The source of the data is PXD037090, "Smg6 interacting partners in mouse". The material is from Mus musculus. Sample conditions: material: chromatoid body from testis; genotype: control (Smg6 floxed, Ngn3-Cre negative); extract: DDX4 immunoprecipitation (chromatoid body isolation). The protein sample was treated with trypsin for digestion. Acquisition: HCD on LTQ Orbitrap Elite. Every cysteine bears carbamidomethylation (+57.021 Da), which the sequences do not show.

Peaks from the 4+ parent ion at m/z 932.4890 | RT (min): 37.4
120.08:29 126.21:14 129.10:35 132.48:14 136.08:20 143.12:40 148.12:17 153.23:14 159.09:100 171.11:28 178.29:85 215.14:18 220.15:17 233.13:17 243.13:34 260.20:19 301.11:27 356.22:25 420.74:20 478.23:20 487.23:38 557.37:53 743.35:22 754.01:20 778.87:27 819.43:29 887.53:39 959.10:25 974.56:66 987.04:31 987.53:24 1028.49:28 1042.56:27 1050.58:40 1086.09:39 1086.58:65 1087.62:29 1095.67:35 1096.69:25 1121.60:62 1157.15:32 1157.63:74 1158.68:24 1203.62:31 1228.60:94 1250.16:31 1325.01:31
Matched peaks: 557.37 -> y5+, 1095.67 -> y11+, 1050.58 -> y19++, 1086.09 -> y20++, 1121.60 -> y21++, 1157.15 -> y22++, 1250.16 -> y23++, 1028.49 -> b10+, 1228.60 -> b12+, 743.35 -> b14++, 778.87 -> b15++, 129.10 -> y1-H2O+, 120.08 -> Imm-F, 159.09 -> Imm-W, 1086.58 -> y20++ isotope
Sequences that fit:
#1 AAPGDRTMLDSLWAAAQEFQAWKSPGASLLPVLTK, tentative, 60%
Observed mass: 3725.927 Da